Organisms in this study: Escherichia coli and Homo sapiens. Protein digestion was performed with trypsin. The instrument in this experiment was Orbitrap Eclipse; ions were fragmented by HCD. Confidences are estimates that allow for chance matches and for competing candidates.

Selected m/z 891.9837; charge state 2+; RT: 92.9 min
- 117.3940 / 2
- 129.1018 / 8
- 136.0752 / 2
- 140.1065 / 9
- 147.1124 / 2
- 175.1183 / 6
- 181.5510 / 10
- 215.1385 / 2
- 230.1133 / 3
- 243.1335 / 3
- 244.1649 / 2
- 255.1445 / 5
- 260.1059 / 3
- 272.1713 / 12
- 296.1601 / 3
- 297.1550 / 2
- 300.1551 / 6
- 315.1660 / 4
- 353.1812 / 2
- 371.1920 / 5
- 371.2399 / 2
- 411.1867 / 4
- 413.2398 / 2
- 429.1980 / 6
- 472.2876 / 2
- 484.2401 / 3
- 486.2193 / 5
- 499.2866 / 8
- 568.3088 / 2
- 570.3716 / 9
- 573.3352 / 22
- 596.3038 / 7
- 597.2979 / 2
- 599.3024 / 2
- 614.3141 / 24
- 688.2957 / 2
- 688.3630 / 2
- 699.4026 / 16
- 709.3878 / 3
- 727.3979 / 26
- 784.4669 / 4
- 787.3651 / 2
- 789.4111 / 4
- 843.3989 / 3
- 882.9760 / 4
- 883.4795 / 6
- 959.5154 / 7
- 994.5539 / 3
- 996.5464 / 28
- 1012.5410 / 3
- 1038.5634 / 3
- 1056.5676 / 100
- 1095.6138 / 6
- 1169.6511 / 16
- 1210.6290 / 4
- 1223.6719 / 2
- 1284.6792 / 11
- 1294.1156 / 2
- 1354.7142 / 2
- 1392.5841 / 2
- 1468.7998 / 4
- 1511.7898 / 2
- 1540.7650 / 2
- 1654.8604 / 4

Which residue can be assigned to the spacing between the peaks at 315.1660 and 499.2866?
Peak-to-peak difference 184.1206; matches lysine (K) with propionylation, residue mass 184.1212.

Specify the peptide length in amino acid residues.
Its length is 16 residues.

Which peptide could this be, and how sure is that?
KGEK[+56.0262]DIPGLTDTTVPR
How sure: strong, 90%

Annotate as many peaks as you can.
175.1183 [y1], 215.1385 [internal-LT], 255.1445 [y2-17], 272.1713 [y2], 297.1550 [b3-18], 300.1551 [internal-K[+56.0262]D], 315.1660 [b3], 353.1812 [internal-GEK[+56.0262]-18], 371.1920 [internal-GEK[+56.0262]], 371.2399 [y3], 411.1867 [internal-EK[+56.0262]D-18], 413.2398 [internal-K[+56.0262]DI], 429.1980 [internal-EK[+56.0262]D], 472.2876 [y4], 484.2401 [internal-PGLTD], 486.2193 [internal-GEK[+56.0262]D], 499.2866 [b4], 573.3352 [y5], 596.3038 [b5-18], 614.3141 [b5], 688.3630 [y6], 699.4026 [a6], 709.3878 [b6-18], 727.3979 [b6], 789.4111 [y7], 882.9760 [parent-18^2], 883.4795 [parent-18^2 isotope], 959.5154 [y9], 994.5539 [b9], 1038.5634 [y10-18], 1056.5676 [y10], 1095.6138 [b10], 1169.6511 [y11], 1210.6290 [b11], 1284.6792 [y12], 1468.7998 [y13], 1511.7898 [b14], 1654.8604 [y15]

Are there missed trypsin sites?
1 missed, following K1.

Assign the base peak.
mz=1056.5676; ion=y10; description=the last 10 residues (PGLTDTTVPR), charge 1+

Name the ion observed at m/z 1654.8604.
The ion y15 gives the peak at m/z 1654.8604; it corresponds to the last 15 residues (GEKDIPGLTDTTVPR), charge 1+.

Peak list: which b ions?
b3, b4, b5, b6, b9, b10, b11 and b14.